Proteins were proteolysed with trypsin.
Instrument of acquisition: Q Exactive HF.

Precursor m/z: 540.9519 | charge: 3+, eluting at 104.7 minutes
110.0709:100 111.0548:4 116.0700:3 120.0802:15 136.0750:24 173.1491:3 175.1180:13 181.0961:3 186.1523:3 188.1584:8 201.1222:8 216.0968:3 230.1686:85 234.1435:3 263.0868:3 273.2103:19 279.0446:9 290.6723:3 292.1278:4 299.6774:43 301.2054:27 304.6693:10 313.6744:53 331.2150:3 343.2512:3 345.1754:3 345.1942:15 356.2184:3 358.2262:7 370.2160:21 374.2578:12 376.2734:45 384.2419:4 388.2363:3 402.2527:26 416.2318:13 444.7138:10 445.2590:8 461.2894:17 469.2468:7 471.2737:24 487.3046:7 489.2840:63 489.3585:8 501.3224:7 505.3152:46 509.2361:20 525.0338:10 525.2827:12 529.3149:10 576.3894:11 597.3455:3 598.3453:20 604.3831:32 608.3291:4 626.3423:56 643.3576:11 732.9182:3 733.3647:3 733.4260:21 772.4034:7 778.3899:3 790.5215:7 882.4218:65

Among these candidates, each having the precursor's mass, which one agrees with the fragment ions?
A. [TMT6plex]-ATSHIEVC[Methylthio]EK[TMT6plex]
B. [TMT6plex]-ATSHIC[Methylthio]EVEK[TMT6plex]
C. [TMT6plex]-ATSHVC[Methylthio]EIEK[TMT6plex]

Which one? B, [TMT6plex]-ATSHIC[Methylthio]EVEK[TMT6plex]. Tally of matched b and y ions: 9 for A, 13 for B and 7 for C.

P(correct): 0.99
Fragment matches: 110.07: immonium H, 230.17: intact tag, 263.09: int IC[Methylthio], 273.21: a1, 279.04: int C[Methylthio]E, 301.21: b1, 304.67: b4-H2O^2+, 313.67: b4^2+, 370.22: b5^2+, 374.26: a2, 376.27: y1, 384.24: b2-H2O, 402.25: b2, 444.71: b6^2+, 461.29: a3, 471.27: b3-H2O, 487.30: y2-H2O, 489.28: b3, 505.32: y2, 509.24: b7^2+, 598.35: a4, 604.38: y3, 608.33: b4-H2O, 626.34: b4, 733.43: y4, 882.42: y5